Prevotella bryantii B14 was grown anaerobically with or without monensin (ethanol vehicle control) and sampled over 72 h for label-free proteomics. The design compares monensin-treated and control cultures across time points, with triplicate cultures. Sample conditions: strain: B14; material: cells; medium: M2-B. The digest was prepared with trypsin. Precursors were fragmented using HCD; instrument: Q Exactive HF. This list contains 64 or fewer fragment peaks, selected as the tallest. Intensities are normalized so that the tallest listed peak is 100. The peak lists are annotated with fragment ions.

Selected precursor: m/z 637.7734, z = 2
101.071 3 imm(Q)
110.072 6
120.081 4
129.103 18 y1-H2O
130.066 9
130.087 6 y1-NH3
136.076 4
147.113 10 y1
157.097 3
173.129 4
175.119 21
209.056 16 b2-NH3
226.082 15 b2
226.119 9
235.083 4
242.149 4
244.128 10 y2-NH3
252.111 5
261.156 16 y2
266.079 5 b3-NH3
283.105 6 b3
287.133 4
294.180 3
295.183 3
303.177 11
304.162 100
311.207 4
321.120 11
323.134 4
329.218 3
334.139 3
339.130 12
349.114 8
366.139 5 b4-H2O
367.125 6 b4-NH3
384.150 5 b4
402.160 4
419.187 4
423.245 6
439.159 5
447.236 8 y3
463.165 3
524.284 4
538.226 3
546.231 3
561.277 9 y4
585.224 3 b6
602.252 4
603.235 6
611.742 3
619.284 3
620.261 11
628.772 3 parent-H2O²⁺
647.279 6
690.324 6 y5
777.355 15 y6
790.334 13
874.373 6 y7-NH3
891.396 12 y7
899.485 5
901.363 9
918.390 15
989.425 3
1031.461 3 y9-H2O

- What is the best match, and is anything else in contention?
  [Gln->pyro-Glu]-QNGTNSENWNK - very strong, 99%

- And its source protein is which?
  Putative lipoprotein (PBR_1938, D8DWB0), residues 439 to 449.

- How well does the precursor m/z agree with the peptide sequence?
  The mass error is -0.1 ppm, as the calculated m/z is 637.7734.

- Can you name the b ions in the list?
  b2, b3, b4 and b6.